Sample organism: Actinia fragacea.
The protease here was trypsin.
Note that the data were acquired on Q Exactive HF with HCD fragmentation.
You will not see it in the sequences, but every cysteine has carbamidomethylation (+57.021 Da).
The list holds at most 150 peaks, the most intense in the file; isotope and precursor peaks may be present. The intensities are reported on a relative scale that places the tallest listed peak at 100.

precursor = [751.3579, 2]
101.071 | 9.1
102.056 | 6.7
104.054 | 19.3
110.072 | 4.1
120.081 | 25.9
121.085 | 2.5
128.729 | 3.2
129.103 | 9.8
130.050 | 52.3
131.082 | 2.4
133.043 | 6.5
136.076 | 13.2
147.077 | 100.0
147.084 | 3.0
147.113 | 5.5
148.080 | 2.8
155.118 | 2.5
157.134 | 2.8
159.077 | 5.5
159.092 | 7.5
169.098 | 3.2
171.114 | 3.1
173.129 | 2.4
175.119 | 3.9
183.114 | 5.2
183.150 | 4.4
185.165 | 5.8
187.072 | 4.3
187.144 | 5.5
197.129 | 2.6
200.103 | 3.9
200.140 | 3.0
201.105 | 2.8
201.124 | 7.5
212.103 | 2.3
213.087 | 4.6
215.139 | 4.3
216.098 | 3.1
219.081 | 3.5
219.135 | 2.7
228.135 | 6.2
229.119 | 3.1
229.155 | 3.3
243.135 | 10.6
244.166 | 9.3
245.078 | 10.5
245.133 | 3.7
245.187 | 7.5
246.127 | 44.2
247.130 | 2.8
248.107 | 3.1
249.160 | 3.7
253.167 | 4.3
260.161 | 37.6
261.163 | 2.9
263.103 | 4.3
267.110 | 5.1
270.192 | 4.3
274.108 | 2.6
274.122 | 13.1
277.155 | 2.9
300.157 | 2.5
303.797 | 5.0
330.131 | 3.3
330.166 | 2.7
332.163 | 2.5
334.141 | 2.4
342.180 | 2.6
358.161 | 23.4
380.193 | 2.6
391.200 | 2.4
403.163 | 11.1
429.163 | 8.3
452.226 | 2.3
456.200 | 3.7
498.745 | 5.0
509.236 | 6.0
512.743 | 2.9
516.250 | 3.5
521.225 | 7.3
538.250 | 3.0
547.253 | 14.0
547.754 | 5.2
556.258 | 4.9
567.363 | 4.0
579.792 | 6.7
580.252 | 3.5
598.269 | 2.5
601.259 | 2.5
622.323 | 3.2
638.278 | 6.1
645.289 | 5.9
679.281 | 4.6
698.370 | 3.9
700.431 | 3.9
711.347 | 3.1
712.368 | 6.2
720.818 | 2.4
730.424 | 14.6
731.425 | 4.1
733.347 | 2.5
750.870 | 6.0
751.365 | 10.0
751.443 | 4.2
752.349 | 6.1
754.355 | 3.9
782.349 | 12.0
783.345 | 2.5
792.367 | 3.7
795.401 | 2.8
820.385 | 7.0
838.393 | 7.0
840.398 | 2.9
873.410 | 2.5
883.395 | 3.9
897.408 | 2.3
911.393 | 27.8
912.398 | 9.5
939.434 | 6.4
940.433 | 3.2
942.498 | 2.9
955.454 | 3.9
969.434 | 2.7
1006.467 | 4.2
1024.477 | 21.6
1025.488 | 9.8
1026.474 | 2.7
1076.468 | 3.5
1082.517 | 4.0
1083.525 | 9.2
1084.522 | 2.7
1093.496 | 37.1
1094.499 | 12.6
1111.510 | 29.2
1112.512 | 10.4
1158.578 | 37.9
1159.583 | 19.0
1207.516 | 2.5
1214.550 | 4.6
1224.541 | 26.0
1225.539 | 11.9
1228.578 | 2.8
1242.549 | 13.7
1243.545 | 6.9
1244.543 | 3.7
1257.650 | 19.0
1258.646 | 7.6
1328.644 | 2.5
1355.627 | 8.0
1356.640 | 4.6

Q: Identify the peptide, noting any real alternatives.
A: CIELEHELSMLQ
Match probability: 0.99

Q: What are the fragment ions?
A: 147.077 -> y1 | 260.161 -> y2 | 391.200 -> y3 | 1228.578 -> y10 | 274.122 -> b2 | 403.163 -> b3 | 516.250 -> b4 | 645.289 -> b5 | 782.349 -> b6 | 911.393 -> b7 | 456.200 -> b7++ | 1024.477 -> b8 | 512.743 -> b8++ | 1111.510 -> b9 | 556.258 -> b9++ | 1242.549 -> b10 | 1355.627 -> b11 | 130.050 -> y1-NH3 | 243.135 -> y2-NH3 | 840.398 -> y7-NH3 | 969.434 -> y8-NH3 | 1082.517 -> y9-NH3 | 1006.467 -> b8-H2O | 1093.496 -> b9-H2O | 547.253 -> b9-H2O++ | 1224.541 -> b10-H2O | 133.043 -> a1 | 246.127 -> a2 | 754.355 -> a6 | 883.395 -> a7 | 1214.550 -> a10 | 173.129 -> int(LS-CO) | 183.114 -> int(LS-H2O) | 201.124 -> int(LS) | 219.081 -> int(SM) | 245.133 -> int(ML) | 267.110 -> int(EH) | 330.166 -> int(ELS) | 332.163 -> int(LSM) | 380.193 -> int(LEH) | 509.236 -> int(ELEH) | 101.071 -> imm(Q) | 102.056 -> imm(E) | 104.054 -> imm(M) | 110.072 -> imm(H) | 148.080 -> y1 13C | 247.130 -> a2 13C | 261.163 -> y2 13C | 547.754 -> b9-H2O++ 13C | 783.345 -> b6 13C | 912.398 -> b7 13C | 1025.488 -> b8 13C | 1094.499 -> b9-H2O 13C | 1112.512 -> b9 13C | 1225.539 -> b10-H2O 13C | 1243.545 -> b10 13C | 1244.543 -> b10 13C2 | 1356.640 -> b11 13C

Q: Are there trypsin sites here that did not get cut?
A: Count: 0.

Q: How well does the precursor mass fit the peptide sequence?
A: Calculation gives m/z 751.3549, hence an error of +4.0 ppm.

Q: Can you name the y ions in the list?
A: y1, y2, y3 and y10.